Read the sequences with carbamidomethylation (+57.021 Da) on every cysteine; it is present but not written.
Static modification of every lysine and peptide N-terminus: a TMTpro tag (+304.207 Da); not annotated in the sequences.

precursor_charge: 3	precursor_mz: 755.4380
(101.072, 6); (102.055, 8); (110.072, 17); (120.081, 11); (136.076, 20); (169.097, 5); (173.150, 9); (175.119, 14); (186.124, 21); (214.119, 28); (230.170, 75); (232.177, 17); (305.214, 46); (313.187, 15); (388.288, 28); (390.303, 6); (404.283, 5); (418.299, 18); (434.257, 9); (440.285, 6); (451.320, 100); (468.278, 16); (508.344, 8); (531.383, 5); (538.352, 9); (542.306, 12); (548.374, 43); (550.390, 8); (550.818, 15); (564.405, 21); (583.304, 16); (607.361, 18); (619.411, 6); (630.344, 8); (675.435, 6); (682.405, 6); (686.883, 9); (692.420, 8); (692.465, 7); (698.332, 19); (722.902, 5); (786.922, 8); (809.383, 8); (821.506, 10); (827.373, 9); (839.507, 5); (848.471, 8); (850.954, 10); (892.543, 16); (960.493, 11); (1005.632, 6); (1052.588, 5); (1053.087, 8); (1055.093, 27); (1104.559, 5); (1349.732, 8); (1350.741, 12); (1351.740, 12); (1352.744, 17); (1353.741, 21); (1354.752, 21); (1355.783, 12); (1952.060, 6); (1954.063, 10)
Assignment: YDDEKLAEQLK 99%
Modified residues: only the fixed ones
Error: +1.8 ppm
Matched intensity: 38%
Bonds covered: 10 of 10
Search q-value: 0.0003
Stretches of unproven order: none
Matched peaks:
101.072,immonium Q
102.055,immonium E
136.076,immonium Y
305.214,whole tag
440.285,a1
451.320,y1
468.278,b1
564.405,y2
583.304,b2
630.344,b5 2+
675.435,y3-NH3
686.883,b6 2+
692.465,y3
698.332,b3
786.922,b8 2+
821.506,y4
827.373,b4
850.954,b9 2+
892.543,y5
1005.632,y6
1354.752,b6-H2O

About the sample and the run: The origin of the sample is Arabidopsis thaliana. Sample conditions: material: seedlings; medium: MS solid medium. The peptides result from digestion with trypsin. The instrument in this experiment was Q Exactive HF; ions were fragmented by HCD.